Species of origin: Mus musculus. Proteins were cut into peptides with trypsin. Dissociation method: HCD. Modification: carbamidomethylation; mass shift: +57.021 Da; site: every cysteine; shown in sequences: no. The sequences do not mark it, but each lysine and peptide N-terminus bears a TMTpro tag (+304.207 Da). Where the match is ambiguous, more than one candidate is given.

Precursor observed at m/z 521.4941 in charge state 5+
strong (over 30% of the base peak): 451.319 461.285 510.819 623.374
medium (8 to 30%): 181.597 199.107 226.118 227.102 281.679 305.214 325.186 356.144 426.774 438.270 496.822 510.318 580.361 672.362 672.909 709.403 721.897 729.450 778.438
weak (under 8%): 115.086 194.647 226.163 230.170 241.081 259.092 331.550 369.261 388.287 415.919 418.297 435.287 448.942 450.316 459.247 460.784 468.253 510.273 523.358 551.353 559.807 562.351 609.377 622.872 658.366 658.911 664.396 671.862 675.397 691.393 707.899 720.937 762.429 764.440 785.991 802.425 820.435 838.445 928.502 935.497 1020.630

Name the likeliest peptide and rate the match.
KDS(ph)VPQVLLPEEEK [confident, 99%]

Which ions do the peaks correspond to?
451.32 = y1 | 226.16 = y1++ | 580.36 = y2 | 709.40 = y3 | 838.45 = y4 | 935.50 = y5 | 468.25 = y5++ | 369.26 = b1++ | 426.77 = b2++ | 510.27 = b3++ | 559.81 = b4++ | 672.36 = b6++ | 721.90 = b7++ | 778.44 = b8++ | 562.35 = y2-H2O | 281.68 = y2-H2O++ | 691.39 = y3-H2O | 820.44 = y4-H2O | 459.25 = y5-H2O++ | 461.29 = b3-H3PO4++ | 1020.63 = b4-H3PO4 | 510.82 = b4-H3PO4++ | 623.37 = b6-H3PO4++ | 672.91 = b7-H3PO4++ | 729.45 = b8-H3PO4++ | 785.99 = b9-H3PO4++ | 199.11 = int PE-CO | 226.12 = int PQ | 227.10 = int PE | 241.08 = int EE-H2O | 259.09 = int EE | 325.19 = int VPQ | 356.14 = int PEE | 438.27 = int PQVL | 551.35 = int PQVLL | 305.21 = cleaved tag

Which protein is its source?
Rho guanine nucleotide exchange factor 6 (Arhgef6, Q8K4I3), residues 677 to 690.

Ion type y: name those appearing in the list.
y1, y2, y3, y4 and y5.